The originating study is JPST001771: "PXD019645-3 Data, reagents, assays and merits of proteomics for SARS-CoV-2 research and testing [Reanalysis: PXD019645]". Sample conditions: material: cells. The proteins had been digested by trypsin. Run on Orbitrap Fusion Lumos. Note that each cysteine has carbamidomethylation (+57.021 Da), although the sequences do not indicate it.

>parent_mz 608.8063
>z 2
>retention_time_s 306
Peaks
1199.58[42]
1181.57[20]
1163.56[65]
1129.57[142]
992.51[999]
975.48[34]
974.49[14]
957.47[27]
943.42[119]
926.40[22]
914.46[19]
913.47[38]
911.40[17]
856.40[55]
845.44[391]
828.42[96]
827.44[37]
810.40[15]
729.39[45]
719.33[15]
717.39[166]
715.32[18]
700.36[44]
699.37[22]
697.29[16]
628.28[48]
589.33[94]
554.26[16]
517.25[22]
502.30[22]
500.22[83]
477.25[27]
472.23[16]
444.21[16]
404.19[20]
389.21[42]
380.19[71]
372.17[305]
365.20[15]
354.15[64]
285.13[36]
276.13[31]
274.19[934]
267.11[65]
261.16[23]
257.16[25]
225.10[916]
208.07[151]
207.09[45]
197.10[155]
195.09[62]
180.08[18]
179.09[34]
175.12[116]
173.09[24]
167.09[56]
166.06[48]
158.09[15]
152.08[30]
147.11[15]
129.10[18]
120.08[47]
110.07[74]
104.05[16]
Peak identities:
ion	m/z
y1	175.12
y2	274.19
y3	389.21
y4	502.30
y5	589.33
y6	717.39
y7	845.44
y8	992.51
y9	1129.57
b2	225.10
b3	372.17
b4	500.22
b5	628.28
b6	715.32
b8	943.42
y1-NH3	158.09
y2-NH3	257.16
y6-H2O	699.37
y6-NH3	700.36
y7-H2O	827.44
y7-NH3	828.42
y8-NH3	975.48
b2-H2O	207.09
b3-H2O	354.15
b8-NH3	926.40
a2	197.10
a4	472.23
FQ internal	276.13
HF internal	285.13
FQQ internal	404.19
QSLD internal	444.21
Imm-H	110.07
Imm-F	120.08
ID: SHFQQSLDVR
P(correct): 99%
Mods: none | Precursor mass error: -1.3 ppm | Observed mass: 1215.598 Da | Residues whose order the peaks leave open: none